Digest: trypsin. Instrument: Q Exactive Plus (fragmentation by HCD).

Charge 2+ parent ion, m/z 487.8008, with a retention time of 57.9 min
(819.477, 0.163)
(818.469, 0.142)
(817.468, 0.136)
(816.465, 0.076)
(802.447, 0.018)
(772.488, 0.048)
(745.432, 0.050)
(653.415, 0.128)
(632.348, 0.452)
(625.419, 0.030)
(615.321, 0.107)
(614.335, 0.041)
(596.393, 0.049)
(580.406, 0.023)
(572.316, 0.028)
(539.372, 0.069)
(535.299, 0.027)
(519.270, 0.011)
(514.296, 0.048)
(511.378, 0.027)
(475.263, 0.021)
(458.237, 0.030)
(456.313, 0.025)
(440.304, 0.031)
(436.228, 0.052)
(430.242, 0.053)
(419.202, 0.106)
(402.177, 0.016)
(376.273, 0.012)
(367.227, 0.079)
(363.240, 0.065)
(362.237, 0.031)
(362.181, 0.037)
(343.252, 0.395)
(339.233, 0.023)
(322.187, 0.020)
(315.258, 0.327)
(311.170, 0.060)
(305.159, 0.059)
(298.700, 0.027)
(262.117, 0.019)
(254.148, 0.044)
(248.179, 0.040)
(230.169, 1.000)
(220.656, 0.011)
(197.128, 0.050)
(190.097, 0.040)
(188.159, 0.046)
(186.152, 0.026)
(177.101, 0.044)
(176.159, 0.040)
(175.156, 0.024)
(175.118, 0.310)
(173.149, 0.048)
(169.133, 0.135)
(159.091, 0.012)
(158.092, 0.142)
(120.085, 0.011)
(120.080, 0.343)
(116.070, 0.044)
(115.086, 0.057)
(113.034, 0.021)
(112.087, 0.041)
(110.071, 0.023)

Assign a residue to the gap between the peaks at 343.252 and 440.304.
Difference 97.052, in line with proline (P) (residue mass 97.053).

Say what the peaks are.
{"y1": 175.118, "y2": 322.187, "y4": 436.228, "y5": 535.299, "y6": 632.348, "b1": 343.252, "b2": 440.304, "b3": 539.372, "b4": 596.393, "b5": 653.415, "y1-NH3": 158.092, "y2-NH3": 305.159, "y3-NH3": 362.181, "y4-NH3": 419.202, "y6-NH3": 615.321, "a1": 315.258, "a3": 511.378, "a5": 625.419, "int(PV-CO)": 169.133, "int(PV)": 197.128, "int(PVG)": 254.148, "int(GGF)": 262.117, "int(PVGG)": 311.170, "int(PVGGF)": 458.237, "Imm-R-NH3": 112.087, "Imm-F": 120.080, "intact tag": 230.169}

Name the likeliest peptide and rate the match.
[+229.1629]-LPVGGFR [99%]

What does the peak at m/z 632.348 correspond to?
m/z 632.348 corresponds to y6, i.e. the last 6 residues (PVGGFR), charge 1+.

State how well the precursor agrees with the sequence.
Compared with the calculated m/z (487.8029), the error amounts to -4.2 ppm.